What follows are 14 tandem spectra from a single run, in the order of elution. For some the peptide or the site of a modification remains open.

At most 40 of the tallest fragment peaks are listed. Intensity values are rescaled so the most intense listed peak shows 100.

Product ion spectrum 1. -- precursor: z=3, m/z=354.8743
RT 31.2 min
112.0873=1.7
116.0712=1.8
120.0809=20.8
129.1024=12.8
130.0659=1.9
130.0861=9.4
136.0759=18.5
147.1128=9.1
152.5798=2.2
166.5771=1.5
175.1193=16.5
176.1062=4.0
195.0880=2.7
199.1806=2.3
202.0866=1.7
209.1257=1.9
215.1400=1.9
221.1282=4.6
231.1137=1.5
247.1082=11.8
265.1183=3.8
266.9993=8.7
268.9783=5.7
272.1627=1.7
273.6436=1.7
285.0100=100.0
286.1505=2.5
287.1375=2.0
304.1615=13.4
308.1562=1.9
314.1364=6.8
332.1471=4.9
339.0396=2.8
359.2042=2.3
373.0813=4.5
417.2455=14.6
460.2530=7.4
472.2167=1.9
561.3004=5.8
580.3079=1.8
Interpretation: HGHITSLAVK (prob. 90%)
Calculated mass: 1061.5982 Da
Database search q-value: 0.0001
Order taken from the database: H1-G2, I4-T5, S6-V9
Peak identities: {"y1-H2O+": 129.1024, "y1-NH3+": 130.0861, "y1+": 147.1128, "b3++": 166.5771, "b2+": 195.0880, "b5++": 273.6436, "b6-H2O++": 308.1562, "b3-H2O+": 314.1364, "b3+": 332.1471}

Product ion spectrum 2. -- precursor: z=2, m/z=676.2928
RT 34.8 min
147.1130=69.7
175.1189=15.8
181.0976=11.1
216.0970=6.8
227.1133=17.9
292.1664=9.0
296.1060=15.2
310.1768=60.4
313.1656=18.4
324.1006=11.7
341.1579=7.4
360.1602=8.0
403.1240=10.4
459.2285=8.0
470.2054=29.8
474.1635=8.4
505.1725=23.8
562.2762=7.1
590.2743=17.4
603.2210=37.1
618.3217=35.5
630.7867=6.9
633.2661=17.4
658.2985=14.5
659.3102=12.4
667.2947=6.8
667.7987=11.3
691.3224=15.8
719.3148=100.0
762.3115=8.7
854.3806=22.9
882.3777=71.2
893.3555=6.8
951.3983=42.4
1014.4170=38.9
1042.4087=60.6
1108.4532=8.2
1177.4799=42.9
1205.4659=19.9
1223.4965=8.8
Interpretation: SRNTMEYC[+57.0215]YK (prob. 99%)
Calculated mass: 1350.5697 Da
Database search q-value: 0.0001
Order taken from the database: S1-R2, N3-T4
Peak identities: {"y1+": 147.1130, "internal NT": 216.0970, "b2-NH3+": 227.1133, "y2-H2O+": 292.1664, "internal YC[+57.0215]-CO": 296.1060, "y2+": 310.1768, "internal YC[+57.0215]": 324.1006, "b3-NH3+": 341.1579, "b6++": 360.1602, "b4+": 459.2285, "y3+": 470.2054, "a5+": 562.2762, "b5+": 590.2743, "y4+": 633.2661, "prec-H2O++": 667.2947, "a6+": 691.3224, "b6+": 719.3148, "y5+": 762.3115, "a7+": 854.3806, "b7+": 882.3777, "y6+": 893.3555, "a8+": 1014.4170, "b8+": 1042.4087, "y8+": 1108.4532, "a9+": 1177.4799, "b9+": 1205.4659}

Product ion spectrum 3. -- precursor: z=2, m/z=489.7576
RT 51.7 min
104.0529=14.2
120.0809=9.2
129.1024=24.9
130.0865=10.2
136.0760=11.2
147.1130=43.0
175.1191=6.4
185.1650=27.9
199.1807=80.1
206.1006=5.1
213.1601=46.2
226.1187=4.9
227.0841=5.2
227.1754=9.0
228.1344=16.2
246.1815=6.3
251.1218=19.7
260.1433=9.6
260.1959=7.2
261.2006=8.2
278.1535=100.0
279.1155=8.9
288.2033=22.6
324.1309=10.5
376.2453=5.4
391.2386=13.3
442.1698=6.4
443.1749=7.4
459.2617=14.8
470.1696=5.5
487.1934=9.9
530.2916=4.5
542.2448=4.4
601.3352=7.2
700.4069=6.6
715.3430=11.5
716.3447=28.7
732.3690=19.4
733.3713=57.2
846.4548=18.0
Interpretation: MFVAAPQSK (prob. 99%)
Calculated mass: 977.5004 Da
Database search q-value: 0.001
Order taken from the database: M1-F2, P6-S8
Peak identities: {"immonium M": 104.0529, "immonium F": 120.0809, "y1-H2O+": 129.1024, "y1-NH3+": 130.0865, "y1+": 147.1130, "a2+": 251.1218, "b2+": 279.1155, "y4+": 459.2617, "y5+": 530.2916, "y6+": 601.3352, "y7+": 700.4069}

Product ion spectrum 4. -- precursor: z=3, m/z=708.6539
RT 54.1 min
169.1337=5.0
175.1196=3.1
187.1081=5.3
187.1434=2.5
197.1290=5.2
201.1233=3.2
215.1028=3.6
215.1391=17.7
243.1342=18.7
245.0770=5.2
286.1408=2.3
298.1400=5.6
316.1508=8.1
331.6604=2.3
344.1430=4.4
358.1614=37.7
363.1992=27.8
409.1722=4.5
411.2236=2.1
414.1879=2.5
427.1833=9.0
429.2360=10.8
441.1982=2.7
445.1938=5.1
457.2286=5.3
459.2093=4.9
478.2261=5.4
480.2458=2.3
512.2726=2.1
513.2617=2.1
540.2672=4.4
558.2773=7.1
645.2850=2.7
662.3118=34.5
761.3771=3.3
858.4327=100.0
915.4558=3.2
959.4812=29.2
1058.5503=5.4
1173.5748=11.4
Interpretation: LGDALDSDNDRVAYGDANDK (prob. 60%)
Peak identities: {"b3+": 286.1408, "y8++": 427.1833}

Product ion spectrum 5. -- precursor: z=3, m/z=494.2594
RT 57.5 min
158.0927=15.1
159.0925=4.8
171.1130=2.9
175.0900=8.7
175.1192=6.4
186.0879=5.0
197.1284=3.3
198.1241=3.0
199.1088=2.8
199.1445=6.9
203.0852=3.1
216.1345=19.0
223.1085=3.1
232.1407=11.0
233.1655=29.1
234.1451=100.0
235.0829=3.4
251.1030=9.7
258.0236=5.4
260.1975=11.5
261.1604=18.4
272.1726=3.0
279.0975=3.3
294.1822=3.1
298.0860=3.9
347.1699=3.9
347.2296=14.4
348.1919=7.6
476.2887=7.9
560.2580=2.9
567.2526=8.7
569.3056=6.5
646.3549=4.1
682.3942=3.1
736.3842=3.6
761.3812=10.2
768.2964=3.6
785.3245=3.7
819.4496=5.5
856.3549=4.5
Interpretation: NAVDYVHIHGDLK (prob. 90%)
Calculated mass: 1479.7470 Da
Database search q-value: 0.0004
Order taken from the database: N1-A2, V3-V6, H9-D11, L12-K13
Peak identities: {"a2+": 158.0927, "b2+": 186.0879, "y2+": 260.1975, "y5+": 569.3056, "y6+": 682.3942, "y7+": 819.4496}

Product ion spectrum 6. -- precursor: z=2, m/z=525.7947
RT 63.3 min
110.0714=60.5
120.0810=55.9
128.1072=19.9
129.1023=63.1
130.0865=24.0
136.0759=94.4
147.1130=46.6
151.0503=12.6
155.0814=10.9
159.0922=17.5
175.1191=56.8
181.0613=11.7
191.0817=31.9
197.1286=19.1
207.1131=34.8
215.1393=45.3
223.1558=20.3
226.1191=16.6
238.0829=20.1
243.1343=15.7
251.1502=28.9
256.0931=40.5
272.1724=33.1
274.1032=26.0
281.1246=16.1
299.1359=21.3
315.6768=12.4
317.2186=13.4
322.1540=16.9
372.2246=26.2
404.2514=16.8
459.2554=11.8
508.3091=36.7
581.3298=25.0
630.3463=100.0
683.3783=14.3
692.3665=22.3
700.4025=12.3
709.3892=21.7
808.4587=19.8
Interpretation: ELVQTYGLK (prob. 99%)
Calculated mass: 1049.5757 Da
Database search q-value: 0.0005
Order taken from the database: E1-L2, T5-Y6, G7-L8
Peak identities: {"y1-H2O+": 129.1023, "y1-NH3+": 130.0865, "immonium Y": 136.0759, "y1+": 147.1130, "a2+": 215.1393, "b2+": 243.1343, "y3+": 317.2186, "y5+": 581.3298, "y6-NH3+": 692.3665, "y6+": 709.3892, "y7+": 808.4587}

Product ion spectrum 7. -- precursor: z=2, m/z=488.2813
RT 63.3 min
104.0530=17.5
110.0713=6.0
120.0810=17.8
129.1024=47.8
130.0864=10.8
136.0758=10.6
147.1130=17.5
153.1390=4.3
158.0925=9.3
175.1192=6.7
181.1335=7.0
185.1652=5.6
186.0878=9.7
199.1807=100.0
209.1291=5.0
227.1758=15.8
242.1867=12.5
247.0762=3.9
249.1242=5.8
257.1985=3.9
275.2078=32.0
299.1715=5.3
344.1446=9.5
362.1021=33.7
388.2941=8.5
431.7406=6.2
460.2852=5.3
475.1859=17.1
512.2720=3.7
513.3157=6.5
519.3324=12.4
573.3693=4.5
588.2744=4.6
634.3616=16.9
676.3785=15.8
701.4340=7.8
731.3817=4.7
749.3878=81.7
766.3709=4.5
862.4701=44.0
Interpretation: LLDDMLKK (prob. 99%)
Calculated mass: 974.5471 Da
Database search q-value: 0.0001
Order taken from the database: none
Peak identities: {"immonium M": 104.0530, "y1-H2O+": 129.1024, "y1-NH3+": 130.0864, "y1+": 147.1130, "a2+": 199.1807, "b2+": 227.1758, "internal LK": 242.1867, "internal DM": 247.0762, "y2-H2O+": 257.1985, "y2+": 275.2078, "internal LDD": 344.1446, "internal DDM": 362.1021, "y3+": 388.2941, "y7++": 431.7406, "internal LDDM": 475.1859, "y4+": 519.3324, "b5+": 588.2744, "y5+": 634.3616, "y6-H2O+": 731.3817, "y6+": 749.3878, "y7+": 862.4701}

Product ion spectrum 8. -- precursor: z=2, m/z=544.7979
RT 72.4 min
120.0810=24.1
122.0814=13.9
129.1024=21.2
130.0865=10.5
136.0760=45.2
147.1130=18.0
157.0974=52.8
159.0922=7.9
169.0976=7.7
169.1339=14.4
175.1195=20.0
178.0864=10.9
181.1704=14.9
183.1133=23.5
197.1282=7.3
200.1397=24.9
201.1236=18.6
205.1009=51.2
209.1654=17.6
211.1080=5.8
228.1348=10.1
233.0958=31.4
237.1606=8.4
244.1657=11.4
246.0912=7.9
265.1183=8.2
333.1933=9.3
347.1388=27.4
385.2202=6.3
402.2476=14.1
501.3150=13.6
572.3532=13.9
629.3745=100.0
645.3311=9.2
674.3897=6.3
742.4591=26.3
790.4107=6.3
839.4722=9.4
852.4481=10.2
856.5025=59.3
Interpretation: TMNIGAVGGLR (prob. 99%)
Calculated mass: 1087.5808 Da
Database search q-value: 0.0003
Order taken from the database: T1-M2, G8-L10
Peak identities: {"internal VG-CO": 129.1024, "internal VG": 157.0974, "y1+": 175.1195, "internal NI-CO": 200.1397, "a2+": 205.1009, "internal NI": 228.1348, "b2+": 233.0958, "internal MN": 246.0912, "b3+": 347.1388, "y4-NH3+": 385.2202, "y4+": 402.2476, "y5+": 501.3150, "y6+": 572.3532, "y7+": 629.3745, "y8+": 742.4591, "y9-NH3+": 839.4722, "y9+": 856.5025}

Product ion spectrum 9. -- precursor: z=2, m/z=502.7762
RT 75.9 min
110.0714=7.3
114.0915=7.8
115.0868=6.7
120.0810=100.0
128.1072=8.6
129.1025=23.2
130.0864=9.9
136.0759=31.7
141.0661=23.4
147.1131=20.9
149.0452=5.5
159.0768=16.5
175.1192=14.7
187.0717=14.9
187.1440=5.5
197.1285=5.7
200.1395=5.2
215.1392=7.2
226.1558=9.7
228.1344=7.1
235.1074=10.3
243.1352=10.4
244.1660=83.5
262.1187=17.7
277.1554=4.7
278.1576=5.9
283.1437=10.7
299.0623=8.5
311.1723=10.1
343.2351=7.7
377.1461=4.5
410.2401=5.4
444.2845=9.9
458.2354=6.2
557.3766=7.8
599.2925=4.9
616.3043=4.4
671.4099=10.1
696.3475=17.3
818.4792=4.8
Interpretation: ADFNITVPK (prob. 99%)
Calculated mass: 1003.5338 Da
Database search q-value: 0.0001
Order taken from the database: A1-D2, N4-I5
Peak identities: {"immonium F": 120.0810, "y1-H2O+": 129.1025, "y1-NH3+": 130.0864, "y1+": 147.1131, "a2+": 159.0768, "b2+": 187.0717, "internal IT-CO": 187.1440, "internal VP": 197.1285, "internal NI-CO": 200.1395, "internal IT": 215.1392, "y2-H2O+": 226.1558, "internal NI": 228.1344, "y2+": 244.1660, "internal FN": 262.1187, "y3+": 343.2351, "internal DFN": 377.1461, "y4+": 444.2845, "y6+": 671.4099, "y7+": 818.4792}

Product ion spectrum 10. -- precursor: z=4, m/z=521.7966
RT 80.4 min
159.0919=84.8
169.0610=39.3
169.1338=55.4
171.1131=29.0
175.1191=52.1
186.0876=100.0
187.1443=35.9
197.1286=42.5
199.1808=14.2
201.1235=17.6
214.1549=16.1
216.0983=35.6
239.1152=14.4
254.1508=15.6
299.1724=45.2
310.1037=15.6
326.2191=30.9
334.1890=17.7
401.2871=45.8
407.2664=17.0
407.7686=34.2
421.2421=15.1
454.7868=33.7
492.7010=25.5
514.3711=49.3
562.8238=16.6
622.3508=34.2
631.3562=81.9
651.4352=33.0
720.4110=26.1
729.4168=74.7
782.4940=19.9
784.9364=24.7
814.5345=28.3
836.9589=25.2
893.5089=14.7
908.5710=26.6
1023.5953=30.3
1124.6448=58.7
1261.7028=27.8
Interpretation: IGQLSQPVHTDSGIHIILR (prob. 99%)
Calculated mass: 2083.1538 Da
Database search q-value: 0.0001
Order taken from the database: I1-G2, S5-Q6, P7-V8, S12-I14
Peak identities: {"internal PV-CO": 169.1338, "b2+": 171.1131, "y1+": 175.1191, "internal GQ": 186.0876, "internal PV": 197.1286, "internal LS": 201.1235, "internal SQ": 216.0983, "internal HT": 239.1152, "b3+": 299.1724, "y5++": 326.2191, "internal PVH": 334.1890, "y3+": 401.2871, "y11+++": 421.2421, "y8++": 454.7868, "y4+": 514.3711, "y10++": 562.8238, "y11-H2O++": 622.3508, "y11++": 631.3562, "y5+": 651.4352, "y13-H2O++": 720.4110, "y13++": 729.4168, "y14-NH3++": 784.9364, "y15++": 836.9589, "y16++": 893.5089, "y8+": 908.5710, "y9+": 1023.5953, "y10+": 1124.6448, "y11+": 1261.7028}

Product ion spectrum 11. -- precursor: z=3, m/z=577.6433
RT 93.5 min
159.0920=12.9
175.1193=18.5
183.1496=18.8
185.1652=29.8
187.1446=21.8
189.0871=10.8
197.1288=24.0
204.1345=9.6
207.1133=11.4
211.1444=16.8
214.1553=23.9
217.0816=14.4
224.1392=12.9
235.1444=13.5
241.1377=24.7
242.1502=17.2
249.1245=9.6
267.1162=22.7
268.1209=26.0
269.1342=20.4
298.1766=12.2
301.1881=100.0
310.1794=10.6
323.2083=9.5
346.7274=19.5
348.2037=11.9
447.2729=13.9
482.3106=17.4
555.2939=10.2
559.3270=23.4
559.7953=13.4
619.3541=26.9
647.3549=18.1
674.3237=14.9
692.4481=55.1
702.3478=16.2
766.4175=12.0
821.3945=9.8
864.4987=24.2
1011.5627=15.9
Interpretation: QLVYSEFGDPLHVVK (prob. 90%)
Calculated mass: 1729.9039 Da
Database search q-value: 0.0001
Order taken from the database: Q1-L2, V3-E6, G8-D9, P10-L11, H12-K15
Peak identities: {"a2+": 214.1553, "b2-H2O+": 224.1392, "b2+": 242.1502, "b3-H2O+": 323.2083, "y6++": 346.7274, "internal PLH": 348.2037, "internal PLHV": 447.2729, "y4+": 482.3106, "y6+": 692.4481, "b6-H2O+": 702.3478, "y8+": 864.4987, "y9+": 1011.5627}

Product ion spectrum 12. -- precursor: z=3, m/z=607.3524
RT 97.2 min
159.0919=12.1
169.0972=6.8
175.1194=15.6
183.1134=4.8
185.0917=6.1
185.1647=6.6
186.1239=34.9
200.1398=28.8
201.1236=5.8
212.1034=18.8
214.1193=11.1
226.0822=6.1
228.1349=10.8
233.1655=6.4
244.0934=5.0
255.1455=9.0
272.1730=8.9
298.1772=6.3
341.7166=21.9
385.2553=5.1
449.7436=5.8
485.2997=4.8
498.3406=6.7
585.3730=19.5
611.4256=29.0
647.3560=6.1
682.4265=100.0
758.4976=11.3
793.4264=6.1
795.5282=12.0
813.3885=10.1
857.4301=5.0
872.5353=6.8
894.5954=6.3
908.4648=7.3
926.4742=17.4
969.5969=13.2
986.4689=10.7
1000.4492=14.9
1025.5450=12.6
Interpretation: EKHPSAYIVLPSLLPR (prob. 99%)
Calculated mass: 1819.0356 Da
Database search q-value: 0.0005
Order taken from the database: E1-Y7
Peak identities: {"y1+": 175.1194, "internal SL-H2O": 183.1134, "internal PS": 185.0917, "internal SL": 201.1236, "y2-NH3+": 255.1455, "y2+": 272.1730, "internal LPS": 298.1772, "y6++": 341.7166, "y3+": 385.2553, "y4+": 498.3406, "y5+": 585.3730, "y6+": 682.4265, "b7+": 813.3885, "b8-H2O+": 908.4648, "b8+": 926.4742, "b9+": 1025.5450}

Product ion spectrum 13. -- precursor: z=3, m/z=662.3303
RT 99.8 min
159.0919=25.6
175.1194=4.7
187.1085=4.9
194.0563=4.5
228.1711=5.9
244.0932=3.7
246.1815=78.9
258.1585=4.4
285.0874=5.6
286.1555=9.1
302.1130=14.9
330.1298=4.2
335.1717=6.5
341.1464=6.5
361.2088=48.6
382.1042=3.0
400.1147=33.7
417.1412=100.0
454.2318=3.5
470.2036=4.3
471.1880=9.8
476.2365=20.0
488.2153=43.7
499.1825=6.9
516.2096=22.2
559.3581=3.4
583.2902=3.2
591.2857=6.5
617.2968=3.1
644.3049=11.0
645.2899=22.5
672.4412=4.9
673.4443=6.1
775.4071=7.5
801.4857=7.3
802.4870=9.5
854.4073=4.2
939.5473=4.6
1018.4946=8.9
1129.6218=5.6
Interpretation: VWLDPNEINEIANTNSR (prob. 90%)
Calculated mass: 1983.9650 Da
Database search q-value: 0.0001
Order taken from the database: V1-W2, L3-E7, N9-E10, I11-A12, N13-S16
Peak identities: {"immonium W": 159.0919, "y1+": 175.1194, "a2+": 258.1585, "b2+": 286.1555, "y5+": 591.2857, "y7+": 775.4071, "b7+": 854.4073, "y9+": 1018.4946}

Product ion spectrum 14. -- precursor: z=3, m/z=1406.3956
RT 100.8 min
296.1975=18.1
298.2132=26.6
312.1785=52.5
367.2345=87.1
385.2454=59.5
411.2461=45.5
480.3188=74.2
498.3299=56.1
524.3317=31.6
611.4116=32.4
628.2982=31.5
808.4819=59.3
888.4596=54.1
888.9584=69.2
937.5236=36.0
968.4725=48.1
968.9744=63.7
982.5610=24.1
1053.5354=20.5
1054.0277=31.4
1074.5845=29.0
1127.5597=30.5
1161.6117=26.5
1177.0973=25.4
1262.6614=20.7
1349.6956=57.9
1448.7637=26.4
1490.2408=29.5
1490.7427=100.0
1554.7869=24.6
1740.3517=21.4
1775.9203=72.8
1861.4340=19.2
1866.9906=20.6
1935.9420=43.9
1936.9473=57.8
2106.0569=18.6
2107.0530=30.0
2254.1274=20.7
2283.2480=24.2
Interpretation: AIISLLQNEQKPSTQVDVFGIC[+57.0215]PTEVSTSHEGGAVIVHR (prob. 99%)
Calculated mass: 4216.1587 Da
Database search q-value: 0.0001
Order taken from the database: A1-I3, Q7-E9, Q10-K11, P12-F19, G20-I21, P23-E25, G32-V35, H38-R39
Peak identities: {"b3+": 298.2132, "y2+": 312.1785, "b4-H2O+": 367.2345, "b4+": 385.2454, "y3+": 411.2461, "b5-H2O+": 480.3188, "b5+": 498.3299, "y4+": 524.3317, "b6+": 611.4116, "internal PSTQVD": 628.2982, "y8+": 808.4819, "y17++": 888.4596, "y17++ 13C": 888.9584, "y9+": 937.5236, "y18++": 968.4725, "y18++ 13C": 968.9744, "b9+": 982.5610, "y20++": 1053.5354, "y20++ 13C": 1054.0277, "y10+": 1074.5845, "y11+": 1161.6117, "y12+": 1262.6614, "y13+": 1349.6956, "y14+": 1448.7637, "y28++": 1490.2408, "y28++ 13C": 1490.7427, "y17+": 1775.9203, "y18+": 1935.9420, "y18+ 13C": 1936.9473, "y20+": 2106.0569, "y20+ 13C": 2107.0530}

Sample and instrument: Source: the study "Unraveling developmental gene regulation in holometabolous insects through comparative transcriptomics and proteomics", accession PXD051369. The biological source of the sample is Bombyx mori. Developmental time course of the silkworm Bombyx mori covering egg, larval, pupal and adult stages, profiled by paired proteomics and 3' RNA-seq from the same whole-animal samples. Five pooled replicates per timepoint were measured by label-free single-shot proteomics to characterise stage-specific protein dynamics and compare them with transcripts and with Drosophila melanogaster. Experimental condition: material: whole animal; time: egg, freshly laid (white); stage: egg. Cleavage enzyme: trypsin. MS/MS on Orbitrap Exploris 480, fragmentation by HCD.